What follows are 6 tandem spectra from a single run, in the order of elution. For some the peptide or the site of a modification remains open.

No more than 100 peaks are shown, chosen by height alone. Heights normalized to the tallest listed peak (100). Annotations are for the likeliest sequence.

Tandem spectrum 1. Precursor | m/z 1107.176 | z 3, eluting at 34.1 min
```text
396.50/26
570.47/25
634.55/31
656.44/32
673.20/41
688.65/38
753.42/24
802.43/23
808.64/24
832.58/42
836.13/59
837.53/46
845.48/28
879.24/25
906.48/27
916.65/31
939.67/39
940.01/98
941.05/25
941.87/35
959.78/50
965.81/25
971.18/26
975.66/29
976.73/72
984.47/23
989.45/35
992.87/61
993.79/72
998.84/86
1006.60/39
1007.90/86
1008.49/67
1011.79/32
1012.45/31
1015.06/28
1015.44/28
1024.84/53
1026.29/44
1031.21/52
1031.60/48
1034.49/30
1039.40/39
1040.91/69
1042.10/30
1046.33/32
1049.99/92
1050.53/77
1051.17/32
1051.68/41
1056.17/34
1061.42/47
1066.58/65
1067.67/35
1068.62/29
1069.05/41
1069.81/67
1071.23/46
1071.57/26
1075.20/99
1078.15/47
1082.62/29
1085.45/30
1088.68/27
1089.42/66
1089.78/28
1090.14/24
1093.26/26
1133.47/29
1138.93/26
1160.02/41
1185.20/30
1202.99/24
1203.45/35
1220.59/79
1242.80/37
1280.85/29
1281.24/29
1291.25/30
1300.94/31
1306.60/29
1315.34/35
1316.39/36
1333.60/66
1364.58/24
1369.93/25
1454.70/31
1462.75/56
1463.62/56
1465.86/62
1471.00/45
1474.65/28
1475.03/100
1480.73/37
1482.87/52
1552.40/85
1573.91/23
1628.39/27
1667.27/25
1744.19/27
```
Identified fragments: y6 (673.20); y7 +E (802.43); y8 +N (916.65); y14 (1480.73); y20(2+) (1015.06); y28(2+) (1462.75); b4 (396.50); b8 (837.53); b20(2+) (1007.90); b24(2+) (1202.99); y12 or y25(2+) (1306.60); b14-17 or b29(2+) (1474.65)
ID: KAPVPQSEPEEVSLSSSSSSSSSENEGNEPTR (90%)

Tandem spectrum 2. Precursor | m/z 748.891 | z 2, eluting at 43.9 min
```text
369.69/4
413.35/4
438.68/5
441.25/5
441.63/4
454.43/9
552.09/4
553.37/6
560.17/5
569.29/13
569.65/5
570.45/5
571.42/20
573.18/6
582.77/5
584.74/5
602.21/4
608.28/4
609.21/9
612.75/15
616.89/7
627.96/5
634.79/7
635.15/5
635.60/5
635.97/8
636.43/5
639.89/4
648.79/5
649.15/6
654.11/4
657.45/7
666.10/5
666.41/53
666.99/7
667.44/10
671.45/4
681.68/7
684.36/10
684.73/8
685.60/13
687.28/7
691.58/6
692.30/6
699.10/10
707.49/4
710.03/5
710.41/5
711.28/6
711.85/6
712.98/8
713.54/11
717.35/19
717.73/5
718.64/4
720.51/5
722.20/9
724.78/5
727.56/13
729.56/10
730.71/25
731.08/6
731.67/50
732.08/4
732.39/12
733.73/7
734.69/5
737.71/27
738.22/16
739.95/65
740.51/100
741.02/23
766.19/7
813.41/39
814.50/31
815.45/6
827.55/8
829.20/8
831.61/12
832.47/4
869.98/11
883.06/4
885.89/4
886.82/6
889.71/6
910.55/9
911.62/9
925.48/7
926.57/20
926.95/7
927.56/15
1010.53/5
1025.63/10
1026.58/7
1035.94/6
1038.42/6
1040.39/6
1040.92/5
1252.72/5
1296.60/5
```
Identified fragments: y9 (926.57); b9 (571.42); b11 +GG (685.60); b9-18 (553.37); precursor-18(2+) (739.95)
ID: GGGGGGGGNGGATRVIPR (65%)

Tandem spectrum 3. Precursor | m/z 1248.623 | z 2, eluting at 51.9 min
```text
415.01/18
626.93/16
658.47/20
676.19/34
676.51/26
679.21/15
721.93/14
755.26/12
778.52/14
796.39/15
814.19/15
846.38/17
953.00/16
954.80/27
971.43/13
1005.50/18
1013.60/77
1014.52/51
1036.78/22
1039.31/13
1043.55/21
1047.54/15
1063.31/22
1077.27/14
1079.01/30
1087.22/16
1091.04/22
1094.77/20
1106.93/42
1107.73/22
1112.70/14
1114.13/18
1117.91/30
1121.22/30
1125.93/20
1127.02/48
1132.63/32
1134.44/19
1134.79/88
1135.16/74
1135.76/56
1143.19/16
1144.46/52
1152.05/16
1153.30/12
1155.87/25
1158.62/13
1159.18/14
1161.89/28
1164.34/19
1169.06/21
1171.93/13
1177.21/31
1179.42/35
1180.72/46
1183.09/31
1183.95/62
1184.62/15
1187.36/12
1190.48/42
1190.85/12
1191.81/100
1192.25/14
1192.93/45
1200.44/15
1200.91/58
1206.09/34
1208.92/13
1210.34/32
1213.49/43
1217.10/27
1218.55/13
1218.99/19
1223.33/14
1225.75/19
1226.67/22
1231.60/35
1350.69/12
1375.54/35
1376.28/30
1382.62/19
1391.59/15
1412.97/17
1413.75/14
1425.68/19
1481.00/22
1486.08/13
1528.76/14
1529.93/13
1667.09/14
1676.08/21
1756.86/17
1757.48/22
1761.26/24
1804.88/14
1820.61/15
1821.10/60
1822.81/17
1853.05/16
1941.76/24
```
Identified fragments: y6 (676.19); y9 +SLH (1013.60); y10 +V (1112.70); y13 +NSV (1412.97); y16 +NDD (1756.86); y22(2+) (1192.25); b17 (1821.10); y6-18 (658.47); y7-17 (796.39); b11-18 (1180.72); y9 isotope (1014.52)
ID: LVVDEAINDDNSVVSLHPATMEK (90%)

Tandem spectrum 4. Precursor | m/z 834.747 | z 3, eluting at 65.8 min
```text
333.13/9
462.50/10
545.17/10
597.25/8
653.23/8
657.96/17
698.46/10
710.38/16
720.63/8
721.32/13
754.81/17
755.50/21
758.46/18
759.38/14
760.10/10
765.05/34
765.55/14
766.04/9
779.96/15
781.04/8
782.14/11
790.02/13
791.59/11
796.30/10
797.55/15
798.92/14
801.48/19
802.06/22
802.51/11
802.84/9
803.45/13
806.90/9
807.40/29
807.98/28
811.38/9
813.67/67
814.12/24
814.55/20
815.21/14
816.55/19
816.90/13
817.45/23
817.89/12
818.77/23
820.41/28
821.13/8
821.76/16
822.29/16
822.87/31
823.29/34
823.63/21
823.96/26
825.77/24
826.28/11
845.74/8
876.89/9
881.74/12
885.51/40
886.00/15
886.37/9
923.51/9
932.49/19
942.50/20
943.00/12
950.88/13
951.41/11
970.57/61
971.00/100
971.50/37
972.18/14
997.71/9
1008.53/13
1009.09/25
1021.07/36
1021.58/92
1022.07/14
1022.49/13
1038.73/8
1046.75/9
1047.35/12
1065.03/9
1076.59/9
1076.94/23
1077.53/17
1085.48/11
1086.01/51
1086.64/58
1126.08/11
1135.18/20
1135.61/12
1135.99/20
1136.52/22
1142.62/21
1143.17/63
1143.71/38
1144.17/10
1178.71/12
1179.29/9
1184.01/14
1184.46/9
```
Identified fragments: y6 (822.29); y7 +T (923.51); y14(2+) (885.51); y16(2+) +GL (971.00); y17(2+) +T (1021.07); y18(2+) +E (1086.01); y19(2+) +N (1142.62); b3 +M[Oxidation]AN (333.13); b5-18 (545.17)
ID: M[Oxidation]ANETGLDFTEQIITLENKYR (90%)

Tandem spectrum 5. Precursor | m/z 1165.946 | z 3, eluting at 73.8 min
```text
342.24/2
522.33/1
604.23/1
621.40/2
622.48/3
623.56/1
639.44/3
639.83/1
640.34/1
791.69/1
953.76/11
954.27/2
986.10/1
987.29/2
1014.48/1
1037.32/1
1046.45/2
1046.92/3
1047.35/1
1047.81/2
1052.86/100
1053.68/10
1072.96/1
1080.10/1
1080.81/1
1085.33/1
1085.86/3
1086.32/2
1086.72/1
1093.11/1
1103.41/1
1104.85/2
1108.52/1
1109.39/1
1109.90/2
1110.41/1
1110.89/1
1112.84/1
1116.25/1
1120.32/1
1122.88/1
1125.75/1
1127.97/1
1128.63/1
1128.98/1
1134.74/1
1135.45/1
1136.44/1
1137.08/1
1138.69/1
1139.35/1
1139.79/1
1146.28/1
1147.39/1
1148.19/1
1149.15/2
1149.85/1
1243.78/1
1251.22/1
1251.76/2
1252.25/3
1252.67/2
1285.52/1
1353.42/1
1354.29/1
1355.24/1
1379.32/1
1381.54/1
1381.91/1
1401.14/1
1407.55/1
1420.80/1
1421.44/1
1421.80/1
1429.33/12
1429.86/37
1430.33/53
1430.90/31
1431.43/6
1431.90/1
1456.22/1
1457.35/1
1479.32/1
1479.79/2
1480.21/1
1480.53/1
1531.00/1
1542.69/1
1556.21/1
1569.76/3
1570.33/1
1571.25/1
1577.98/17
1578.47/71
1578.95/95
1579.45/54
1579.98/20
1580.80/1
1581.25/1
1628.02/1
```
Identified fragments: y20(2+) (1109.90); y27(2+) (1429.33); y30(2+) +PTV (1577.98); b4 (342.24); b7 +PTV (639.44); b7-18 (621.40); b7-17 (622.48); b20-18(2+) (953.76); b7-17 isotope (623.56)
ID: NAGVPTVPGSDGLLQSTEEAVRVANEIGFPVMIK (60%)

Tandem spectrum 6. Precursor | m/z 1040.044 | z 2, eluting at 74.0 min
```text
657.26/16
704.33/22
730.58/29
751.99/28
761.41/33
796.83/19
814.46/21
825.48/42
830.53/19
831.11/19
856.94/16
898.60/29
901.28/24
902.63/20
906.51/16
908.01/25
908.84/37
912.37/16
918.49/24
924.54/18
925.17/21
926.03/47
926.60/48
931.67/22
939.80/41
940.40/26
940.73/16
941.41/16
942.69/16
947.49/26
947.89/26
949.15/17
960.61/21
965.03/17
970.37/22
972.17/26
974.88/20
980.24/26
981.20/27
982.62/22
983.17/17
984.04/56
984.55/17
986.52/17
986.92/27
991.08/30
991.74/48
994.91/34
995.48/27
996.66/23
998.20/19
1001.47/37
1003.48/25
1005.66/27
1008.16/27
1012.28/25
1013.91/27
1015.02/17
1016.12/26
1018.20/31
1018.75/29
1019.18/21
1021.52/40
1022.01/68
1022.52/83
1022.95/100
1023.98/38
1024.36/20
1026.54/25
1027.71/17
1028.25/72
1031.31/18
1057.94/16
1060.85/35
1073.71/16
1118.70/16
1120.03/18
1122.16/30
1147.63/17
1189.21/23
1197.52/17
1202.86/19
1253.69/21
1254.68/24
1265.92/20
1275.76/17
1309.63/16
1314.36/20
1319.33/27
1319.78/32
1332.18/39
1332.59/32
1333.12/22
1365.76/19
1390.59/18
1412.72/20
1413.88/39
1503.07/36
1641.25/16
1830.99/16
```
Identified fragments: y7 (761.41); y9 +EI (1003.48); y10 +D (1118.70); y12 +FF (1412.72); y17(2+) (947.49); b8 (814.46); y9-17 (986.52); precursor-18(2+) (1031.31)
ID: ANAPSIIFFDEIDSLASIR (90%)

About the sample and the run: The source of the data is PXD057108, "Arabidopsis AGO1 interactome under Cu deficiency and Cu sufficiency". The specimen is from Arabidopsis thaliana. Sample conditions: strain: Col-0; material: seedlings; time: 12 days growth; extract: Strep-Tactin affinity purification of TST-AGO1 complexes. The peptides result from digestion with trypsin. Instrument: Orbitrap Fusion (fragmentation by CID). Fragment m/z values are accurate only to about 0.5.